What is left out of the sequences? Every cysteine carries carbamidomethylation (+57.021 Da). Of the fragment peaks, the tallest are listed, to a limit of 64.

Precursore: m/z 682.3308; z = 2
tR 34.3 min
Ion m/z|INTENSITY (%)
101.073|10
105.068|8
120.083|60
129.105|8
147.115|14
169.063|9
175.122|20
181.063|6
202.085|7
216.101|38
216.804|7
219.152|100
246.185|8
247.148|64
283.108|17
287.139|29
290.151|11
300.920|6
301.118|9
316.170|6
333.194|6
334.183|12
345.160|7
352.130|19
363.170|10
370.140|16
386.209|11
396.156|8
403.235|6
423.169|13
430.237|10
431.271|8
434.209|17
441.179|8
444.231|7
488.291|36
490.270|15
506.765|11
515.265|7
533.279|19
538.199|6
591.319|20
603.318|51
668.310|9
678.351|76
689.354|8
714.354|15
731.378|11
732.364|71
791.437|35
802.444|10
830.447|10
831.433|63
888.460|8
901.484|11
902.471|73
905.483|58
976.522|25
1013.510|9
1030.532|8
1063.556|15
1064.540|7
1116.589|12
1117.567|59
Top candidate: EGNSANLSTSIDR 90%
Elemental formula: C53H90N18O24
Monoisotopic mass: 1362.6375 Da
Intensity explained: 27%
Bond coverage: 10 of 12
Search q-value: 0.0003
From protein: GTP pyrophosphokinase (rsh, A0A1D2KV69)
Residues: 348-360
Residues whose order the peaks leave open: E1-N3
Peaks accounted for: 169.063 is b2-H2O | 175.122 is y1 | 283.108 is b3-H2O | 290.151 is y2 | 301.118 is b3 | 370.140 is b4-H2O | 386.209 is y3-NH3 | 403.235 is y3 | 441.179 is b5-H2O | 490.270 is y4 | 591.319 is y5 | 668.310 is b7-H2O | 678.351 is y6 | 791.437 is y7 | 888.460 is y8-NH3 | 905.483 is y8 | 976.522 is y9 | 1063.556 is y10
Another precursor seems to contribute: VFSQAVENGGQVK, 2+, precursor 681.87. Ions: 147.115 is y1 | 246.185 is y2 | 247.148 is b2 | 334.183 is b3 | 488.291 is y5 | 533.279 is b5 | 731.378 is y7 | 830.447 is y8 | 901.484 is y9

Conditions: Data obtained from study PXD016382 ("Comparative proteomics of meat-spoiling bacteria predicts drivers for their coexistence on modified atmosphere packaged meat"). Experimental condition: material: bacterial cells; medium: meat simulation medium; time: exponential growth phase. Proteins were subjected to digestion with trypsin. MS2 spectra: HCD, acquired on Q Exactive HF-X.